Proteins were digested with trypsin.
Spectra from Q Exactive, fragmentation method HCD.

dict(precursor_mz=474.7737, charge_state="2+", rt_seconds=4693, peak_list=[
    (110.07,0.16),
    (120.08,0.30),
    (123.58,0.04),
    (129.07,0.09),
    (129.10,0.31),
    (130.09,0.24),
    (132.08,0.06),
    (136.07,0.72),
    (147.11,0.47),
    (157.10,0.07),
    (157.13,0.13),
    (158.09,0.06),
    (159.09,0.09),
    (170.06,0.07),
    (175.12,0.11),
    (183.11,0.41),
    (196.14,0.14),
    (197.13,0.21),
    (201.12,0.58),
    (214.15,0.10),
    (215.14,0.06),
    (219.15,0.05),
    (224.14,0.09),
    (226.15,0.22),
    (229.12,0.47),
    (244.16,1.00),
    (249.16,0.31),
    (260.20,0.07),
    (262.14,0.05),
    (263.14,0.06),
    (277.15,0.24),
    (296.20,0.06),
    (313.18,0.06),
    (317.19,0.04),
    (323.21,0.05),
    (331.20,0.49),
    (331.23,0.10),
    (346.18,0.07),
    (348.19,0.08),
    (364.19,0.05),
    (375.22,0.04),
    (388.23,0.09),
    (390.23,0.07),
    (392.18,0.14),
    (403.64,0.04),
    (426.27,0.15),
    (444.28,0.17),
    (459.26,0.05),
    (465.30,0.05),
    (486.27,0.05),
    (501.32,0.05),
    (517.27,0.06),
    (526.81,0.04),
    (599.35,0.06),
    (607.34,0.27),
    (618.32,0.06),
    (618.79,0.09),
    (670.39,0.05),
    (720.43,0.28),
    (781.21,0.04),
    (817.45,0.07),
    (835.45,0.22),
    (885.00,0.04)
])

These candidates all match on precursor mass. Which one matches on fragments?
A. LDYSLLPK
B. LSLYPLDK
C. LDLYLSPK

The answer is LDLYLSPK, option C. Matched fragment ions of the b and y series: 6 for A, 5 for B and 8 for C.

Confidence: firm
Marked peaks: 147.11 = y1, 244.16 = y2, 331.20 = y3, 444.28 = y4, 607.34 = y5, 720.43 = y6, 835.45 = y7, 229.12 = b2, 129.10 = y1-H2O, 130.09 = y1-NH3, 226.15 = y2-H2O, 313.18 = y3-H2O, 426.27 = y4-H2O, 817.45 = y7-H2O, 201.12 = a2, 249.16 = internal LY-CO, 277.15 = internal LY, 364.19 = internal YLS, 390.23 = internal LYL, 392.18 = internal DLY, 136.07 = Y immonium